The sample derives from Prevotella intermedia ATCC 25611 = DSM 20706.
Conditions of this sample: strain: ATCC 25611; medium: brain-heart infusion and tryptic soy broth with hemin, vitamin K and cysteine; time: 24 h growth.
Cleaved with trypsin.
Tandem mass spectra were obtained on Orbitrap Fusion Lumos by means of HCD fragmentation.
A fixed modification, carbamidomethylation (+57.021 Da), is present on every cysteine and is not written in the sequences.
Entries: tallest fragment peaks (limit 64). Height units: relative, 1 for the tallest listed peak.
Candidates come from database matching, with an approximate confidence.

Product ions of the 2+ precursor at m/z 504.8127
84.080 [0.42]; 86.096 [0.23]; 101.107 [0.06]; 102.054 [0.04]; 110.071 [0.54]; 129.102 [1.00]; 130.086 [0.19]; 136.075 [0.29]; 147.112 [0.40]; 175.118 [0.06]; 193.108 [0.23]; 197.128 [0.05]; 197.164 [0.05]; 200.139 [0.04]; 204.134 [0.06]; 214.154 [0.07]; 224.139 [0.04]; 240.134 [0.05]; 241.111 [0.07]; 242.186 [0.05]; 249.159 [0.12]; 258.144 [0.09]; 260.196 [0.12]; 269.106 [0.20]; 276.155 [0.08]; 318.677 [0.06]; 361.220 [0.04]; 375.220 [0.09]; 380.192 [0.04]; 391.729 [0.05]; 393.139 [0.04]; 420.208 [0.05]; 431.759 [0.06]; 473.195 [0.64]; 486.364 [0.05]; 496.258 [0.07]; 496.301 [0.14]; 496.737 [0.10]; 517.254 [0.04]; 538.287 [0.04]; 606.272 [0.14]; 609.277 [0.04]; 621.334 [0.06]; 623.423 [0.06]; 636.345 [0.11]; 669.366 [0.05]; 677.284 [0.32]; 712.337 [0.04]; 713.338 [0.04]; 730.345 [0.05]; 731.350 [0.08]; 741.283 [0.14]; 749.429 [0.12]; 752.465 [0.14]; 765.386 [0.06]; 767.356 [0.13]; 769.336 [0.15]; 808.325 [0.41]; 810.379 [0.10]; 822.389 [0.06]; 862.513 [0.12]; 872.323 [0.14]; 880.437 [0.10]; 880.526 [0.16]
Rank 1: KQEHLLLK
Match confidence: 0.99
Formula: C46H81N13O12
Mass error: -1.9 ppm
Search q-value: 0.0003
Precursor neutral mass: 1007.611 Da
Assigned peaks: 84.080 (immonium K-17), 86.096 (immonium L/I), 101.107 (a1), 102.054 (immonium E), 110.071 (immonium H), 129.102 (y1-18), 130.086 (y1-17), 147.112 (y1), 240.134 (b2-17), 242.186 (y2-18), 260.196 (y2), 318.677 (b5(2+)), 375.220 (b6(2+)), 380.192 (int(EHL)), 431.759 (b7(2+)), 486.364 (y4), 496.301 (precursor-17(2+)), 623.423 (y5), 636.345 (b5), 749.429 (b6), 752.465 (y6), 862.513 (b7), 880.526 (y7)